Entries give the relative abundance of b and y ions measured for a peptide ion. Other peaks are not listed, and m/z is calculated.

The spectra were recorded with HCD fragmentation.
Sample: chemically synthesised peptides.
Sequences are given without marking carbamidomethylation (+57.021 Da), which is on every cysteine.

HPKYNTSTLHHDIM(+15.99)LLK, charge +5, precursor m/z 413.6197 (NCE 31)
147.113(0.56) [y1]
187.144(0.04) [y3^2+]
235.119(0.28) [b2]
260.197(0.42) [y2]
263.642(0.03) [b4^2+]
371.188(0.10) [b6^2+]
373.281(0.21) [y3]
439.555(0.11) [b11^3+]
443.247(0.04) [y7^2+]
477.897(1.00) [b12^3+]
515.592(0.04) [b13^3+]
520.316(0.17) [y4]
526.277(0.04) [b4]
590.299(0.19) [b10^2+]
716.342(0.19) [b12^2+]
1042.532(0.05) [b9]

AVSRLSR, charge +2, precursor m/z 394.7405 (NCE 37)
171.113(0.30) [b2]
175.119(1.00) [y1]
258.145(0.23) [b3]
262.151(0.19) [y2]
309.688(0.11) [y5^2+]
359.222(0.09) [y6^2+]
375.235(0.35) [y3]
414.246(0.16) [b4]
527.330(0.03) [b5]
531.336(0.02) [y4]
614.362(0.11) [b6]
618.368(0.05) [y5]

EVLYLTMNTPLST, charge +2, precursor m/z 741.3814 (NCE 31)
120.066(0.26) [y1]
207.098(0.63) [y2]
229.118(1.00) [b2]
342.202(0.79) [b3]
417.234(0.92) [y4]
505.266(0.39) [b4]
518.282(0.18) [y5]
618.350(0.14) [b5]
632.325(0.05) [y6]
850.438(0.06) [b7]
964.481(0.06) [b8]
1065.529(0.22) [b9]

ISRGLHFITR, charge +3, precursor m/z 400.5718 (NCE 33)
175.119(0.40) [y1]
201.123(0.02) [b2]
268.663(0.02) [y4^2+]
276.167(0.30) [y2]
332.698(0.29) [b6^2+]
337.193(0.15) [y5^2+]
357.224(0.04) [b3]
389.251(0.66) [y3]
393.735(0.01) [y6^2+]
406.232(0.08) [b7^2+]
414.246(0.14) [b4]
422.245(0.04) [y7^2+]
513.298(0.01) [b9^2+]
527.330(0.37) [b5]
536.319(1.00) [y4]
543.812(0.48) [y9^2+]
664.389(0.26) [b6]
673.378(0.08) [y5]
786.462(0.01) [y6]
811.457(0.01) [b7]
843.484(0.03) [y7]

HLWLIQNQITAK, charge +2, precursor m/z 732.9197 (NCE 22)
147.113(0.05) [y1]
218.150(0.06) [y2]
251.150(1.00) [b2]
319.198(0.13) [y3]
432.282(0.03) [y4]
437.230(0.21) [b3]
517.283(0.02) [b8^2+]
550.314(0.18) [b4]
560.340(0.03) [y5]
573.825(0.01) [b9^2+]
607.848(0.01) [y10^2+]
624.348(0.02) [b10^2+]
663.398(0.16) [b5]
664.390(0.12) [y11^2+]
674.383(0.09) [y6]
791.456(0.07) [b6]
802.442(0.19) [y7]
905.499(0.02) [b7]
915.526(0.23) [y8]
1028.610(0.24) [y9]
1033.558(0.04) [b8]
1146.642(0.07) [b9]
1214.689(0.70) [y10]
1247.690(0.04) [b10]
1318.727(0.03) [b11]
1327.773(0.05) [y11]

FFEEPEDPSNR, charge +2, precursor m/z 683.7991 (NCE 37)
175.119(0.12) [y1]
295.144(0.21) [b2]
407.688(0.06) [y7^2+]
424.187(0.03) [b3]
473.247(1.00) [y4]
553.229(0.03) [b4]
588.274(0.09) [y5]
717.316(0.04) [y6]
814.369(0.41) [y7]
943.412(0.08) [y8]
1072.454(0.09) [y9]

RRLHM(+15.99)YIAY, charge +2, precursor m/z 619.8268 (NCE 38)
182.081(1.00) [y1]
253.118(0.60) [y2]
282.180(0.52) [b4^2+]
313.210(0.22) [b2]
355.698(0.42) [b5^2+]
426.294(0.15) [b3]
437.229(0.51) [b6^2+]
493.771(0.25) [b7^2+]
529.290(0.23) [b8^2+]
563.352(0.28) [b4]